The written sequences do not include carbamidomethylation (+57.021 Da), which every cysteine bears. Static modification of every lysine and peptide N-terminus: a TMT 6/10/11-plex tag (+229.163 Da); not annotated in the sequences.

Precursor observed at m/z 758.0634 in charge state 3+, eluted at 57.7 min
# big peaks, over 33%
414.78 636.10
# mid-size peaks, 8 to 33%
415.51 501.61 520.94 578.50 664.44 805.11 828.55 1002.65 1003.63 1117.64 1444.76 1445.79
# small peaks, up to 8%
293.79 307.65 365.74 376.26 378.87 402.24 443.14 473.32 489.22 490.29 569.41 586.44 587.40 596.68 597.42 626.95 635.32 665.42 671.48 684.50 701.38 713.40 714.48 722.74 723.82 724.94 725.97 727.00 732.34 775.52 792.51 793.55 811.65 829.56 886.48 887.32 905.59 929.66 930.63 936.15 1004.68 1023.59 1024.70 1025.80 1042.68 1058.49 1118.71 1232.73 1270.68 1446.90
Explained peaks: b5²⁺ 414.78 | b9²⁺ 636.10 | y9 1002.65 | b8²⁺ 578.50 | b7²⁺ 520.94 | y13 1444.76 | y9 isotope 1003.63 | y13 isotope 1445.79 | y6 664.44 | b5 828.55 | y10 1117.64 | y9²⁺ or y5 501.61 | b12²⁺ 805.11 | a3 586.44 | y7 792.51 | y10 isotope 1118.71 | b5 isotope 829.56 | b9 1270.68 | b10²⁺ 684.50 | y11 1232.73 | y4 402.24 | b3-NH3 597.42 | b14²⁺ 936.15 | b13²⁺ 886.48 | y8 905.59 | y7 isotope 793.55 | b7-NH3 1023.59 | y7-NH3 775.52
Ranking:
1) RVEVDPDDDPLQYVGVAR, probability 99%
Mods: only the fixed ones
Monoisotopic mass: 2271.1698 Da
Precursor error: -0.6 ppm
Cleavages seen: 9 of 17
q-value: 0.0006
Order not shown by the fragments: R1-D5, P6-D7, G15-R18

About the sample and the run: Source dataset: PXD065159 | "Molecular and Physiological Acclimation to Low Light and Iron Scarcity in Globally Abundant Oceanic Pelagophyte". The sample analysed here came from Pelagomonas calceolata. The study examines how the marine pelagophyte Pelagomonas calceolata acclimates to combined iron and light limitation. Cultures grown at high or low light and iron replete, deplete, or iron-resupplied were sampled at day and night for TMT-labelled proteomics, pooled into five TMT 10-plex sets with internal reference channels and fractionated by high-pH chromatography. The proteins had been digested by trypsin. Setup: LTQ Orbitrap Velos, CID. Expect fragment mass errors of up to 0.5 m/z.